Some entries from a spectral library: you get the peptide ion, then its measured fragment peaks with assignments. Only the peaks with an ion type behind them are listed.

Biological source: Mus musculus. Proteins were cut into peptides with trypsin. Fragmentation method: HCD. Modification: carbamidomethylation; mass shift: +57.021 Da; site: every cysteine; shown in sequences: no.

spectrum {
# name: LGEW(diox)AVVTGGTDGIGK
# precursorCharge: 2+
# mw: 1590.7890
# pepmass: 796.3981
m/e, Relative, ion
1074.583, 833, y12
1003.536, 721, y11
904.476, 999, y10
805.406, 900, y9
704.355, 754, y8
688.328, 156, b6
589.261, 175, b5
518.225, 137, b4
500.214, 150, b4-H2O
489.269, 153, y5
405.140, 177, int. GEW(diox)
374.240, 222, y4
300.156, 253, b3
290.113, 248, int. W(diox)A
204.134, 240, y2
187.071, 429, int. GE
171.113, 438, b2
147.113, 153, y1
129.102, 476, y1-H2O
102.055, 183, immonium E
}
P(correct): 0.90